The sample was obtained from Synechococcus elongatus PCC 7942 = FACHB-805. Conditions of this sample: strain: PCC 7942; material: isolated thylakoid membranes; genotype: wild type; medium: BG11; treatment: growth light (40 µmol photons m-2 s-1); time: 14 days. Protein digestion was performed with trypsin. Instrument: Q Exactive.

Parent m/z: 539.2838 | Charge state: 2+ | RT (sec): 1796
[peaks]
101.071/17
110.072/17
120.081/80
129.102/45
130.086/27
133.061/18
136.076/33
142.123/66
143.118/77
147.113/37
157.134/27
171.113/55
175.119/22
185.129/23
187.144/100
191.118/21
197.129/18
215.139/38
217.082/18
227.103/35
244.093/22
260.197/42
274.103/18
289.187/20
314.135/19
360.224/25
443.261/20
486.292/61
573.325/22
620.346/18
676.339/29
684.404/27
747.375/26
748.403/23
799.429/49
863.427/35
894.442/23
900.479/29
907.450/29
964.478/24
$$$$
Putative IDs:
* ITDGALM(+15.99)AAAK (firm)
Elemental formula: C45H80N12O16S; Theoretical neutral mass: 1076.5536 Da; Share of listed intensity explained: 43%; Backbone bonds with an ion: 7 of 10; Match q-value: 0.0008; Precursor neutral mass: 1076.553 Da; Order not shown by the fragments: G4-A5, L6-M7
Marked peaks: y1-H2O+ at 129.102 | y1-NH3+ at 130.086 | y1+ at 147.113 | a2+ at 187.144 | b2-H2O+ at 197.129 | b2+ at 215.139 | internal DGA at 244.093 | internal TDG at 274.103 | y3+ at 289.187 | y4+ at 360.224 | y5-CH4SO+ at 443.261 | y6+ at 620.346 | y8-CH4SO+ at 684.404 | y8+ at 748.403 | y9-CH4SO+ at 799.429 | y9+ at 863.427 | y10-CH4SO+ at 900.479 | y10+ at 964.478